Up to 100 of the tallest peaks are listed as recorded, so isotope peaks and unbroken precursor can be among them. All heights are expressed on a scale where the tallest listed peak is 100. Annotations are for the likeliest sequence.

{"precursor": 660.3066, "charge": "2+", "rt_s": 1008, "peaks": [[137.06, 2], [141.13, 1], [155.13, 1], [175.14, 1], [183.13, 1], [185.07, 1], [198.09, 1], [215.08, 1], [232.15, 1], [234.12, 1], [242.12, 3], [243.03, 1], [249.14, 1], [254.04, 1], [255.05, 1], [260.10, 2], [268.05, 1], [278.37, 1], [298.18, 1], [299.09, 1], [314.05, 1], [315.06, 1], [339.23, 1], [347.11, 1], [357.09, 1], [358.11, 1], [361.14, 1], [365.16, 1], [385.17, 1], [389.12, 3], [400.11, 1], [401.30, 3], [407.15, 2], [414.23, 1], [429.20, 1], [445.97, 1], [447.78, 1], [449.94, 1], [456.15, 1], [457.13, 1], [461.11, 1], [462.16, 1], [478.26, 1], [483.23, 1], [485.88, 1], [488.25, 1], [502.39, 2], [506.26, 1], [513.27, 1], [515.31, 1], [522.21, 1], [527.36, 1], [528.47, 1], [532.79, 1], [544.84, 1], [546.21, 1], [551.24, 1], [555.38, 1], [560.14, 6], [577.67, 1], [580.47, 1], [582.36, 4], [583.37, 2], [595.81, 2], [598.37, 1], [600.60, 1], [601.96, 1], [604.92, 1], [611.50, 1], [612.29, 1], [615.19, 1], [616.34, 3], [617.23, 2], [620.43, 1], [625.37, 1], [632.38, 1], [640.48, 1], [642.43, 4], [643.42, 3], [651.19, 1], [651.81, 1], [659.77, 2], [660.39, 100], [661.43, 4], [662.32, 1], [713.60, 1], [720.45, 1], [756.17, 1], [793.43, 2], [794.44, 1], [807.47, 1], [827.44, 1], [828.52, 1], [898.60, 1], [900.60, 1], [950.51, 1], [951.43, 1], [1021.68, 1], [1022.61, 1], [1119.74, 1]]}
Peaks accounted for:
155.13,y1
242.12,y2
299.09,y3
414.23,y4
515.31,y5
793.43,y7
527.36,b4
137.06,y1-H2O
249.14,a2
794.44,y7 isotope
Matches:
1) EFNK[Label:13C(6)15N(2)]YDTDGSK[Label:13C(6)15N(2)] [99%]
Formula: C44[13C]12H82N10[15N]4O22 | Precursor error: -1.9 ppm | Matched intensity: 6% | Bond coverage: 6 of 10 | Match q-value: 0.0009 | Protein's organism: Homo sapiens | Neutral mass: 1318.599 Da

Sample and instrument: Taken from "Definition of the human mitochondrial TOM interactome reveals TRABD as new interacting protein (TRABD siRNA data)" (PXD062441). This sample is of Homo sapiens origin. Sample details: strain: HEK293 Flp-In T-REx; material: whole cell lysate; medium: SILAC DMEM high glucose with 10% dialyzed FBS; time: 72 h after siRNA transfection; silac mix: TRABD siRNA versus non-targeting siRNA. The digest was prepared with trypsin. Recorded with HCD fragmentation (instrument: Orbitrap Ascend). Low-resolution MS/MS; allow 0.5 m/z on fragment masses.